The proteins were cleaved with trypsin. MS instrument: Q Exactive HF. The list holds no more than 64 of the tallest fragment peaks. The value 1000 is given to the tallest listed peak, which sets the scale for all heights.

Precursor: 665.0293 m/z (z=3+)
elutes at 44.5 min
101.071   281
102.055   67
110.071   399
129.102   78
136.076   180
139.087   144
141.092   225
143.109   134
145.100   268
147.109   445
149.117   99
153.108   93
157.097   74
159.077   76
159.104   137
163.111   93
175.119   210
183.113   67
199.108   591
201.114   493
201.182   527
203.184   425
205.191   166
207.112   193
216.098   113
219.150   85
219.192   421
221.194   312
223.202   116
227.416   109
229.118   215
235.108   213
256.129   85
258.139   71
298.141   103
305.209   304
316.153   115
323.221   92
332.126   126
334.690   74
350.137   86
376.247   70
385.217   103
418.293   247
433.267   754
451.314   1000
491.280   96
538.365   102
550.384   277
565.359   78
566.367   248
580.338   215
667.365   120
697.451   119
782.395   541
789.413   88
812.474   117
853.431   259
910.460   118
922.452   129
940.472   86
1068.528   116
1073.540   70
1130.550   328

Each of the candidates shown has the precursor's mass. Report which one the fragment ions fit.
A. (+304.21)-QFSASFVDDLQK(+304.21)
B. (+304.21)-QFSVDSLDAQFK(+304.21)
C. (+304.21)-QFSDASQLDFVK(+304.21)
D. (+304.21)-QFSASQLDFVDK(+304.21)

Answer: C, (+304.21)-QFSDASQLDFVK(+304.21). Matched b and y fragment ions: 4 for A, 4 for B, 11 for C and 5 for D.

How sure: near certain
Ions assigned: {"y1": 451.314, "b1": 433.267, "b4": 782.395, "whole tag": 305.209, "Imm-Q": 101.071, "y2": 550.384, "b5": 853.431, "b2": 580.338, "b6-H2O": 922.452, "b3": 667.365, "y3": 697.451, "y4": 812.474, "b7": 1068.528, "b6": 940.472}